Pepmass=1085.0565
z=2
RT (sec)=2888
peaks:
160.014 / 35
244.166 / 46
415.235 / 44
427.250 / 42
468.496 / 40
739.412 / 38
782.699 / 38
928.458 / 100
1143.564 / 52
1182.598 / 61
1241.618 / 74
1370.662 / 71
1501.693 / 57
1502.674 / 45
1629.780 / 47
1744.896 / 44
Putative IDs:
* ALLELQMEVEDIYQTFAR: very likely, 90%
Calculated monoisotopic mass: 2168.0824 Da; Mass error: +7.4 ppm; Intensity explained: 35%; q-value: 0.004; Residues the ladder does not order: A1-E4, V9-R18
Annotation: 427.25 [b4], 1241.62 [y10], 1370.66 [y11], 1501.69 [y12], 1629.78 [y13]

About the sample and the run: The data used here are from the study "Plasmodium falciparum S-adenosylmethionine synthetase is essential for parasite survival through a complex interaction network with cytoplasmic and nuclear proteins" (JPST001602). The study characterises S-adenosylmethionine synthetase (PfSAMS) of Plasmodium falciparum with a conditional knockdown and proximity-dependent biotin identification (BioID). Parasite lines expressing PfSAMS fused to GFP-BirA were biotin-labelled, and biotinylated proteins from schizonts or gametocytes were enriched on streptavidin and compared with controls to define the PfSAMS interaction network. Sample details: organism: Plasmodium falciparum; strain: NF54; extract: streptavidin pull-down of biotinylated proteins; method: nanoLC-MS/MS Orbitrap Exploris 480 DDA positive mode. The proteins had been digested by trypsin. The fragmentation method was HCD.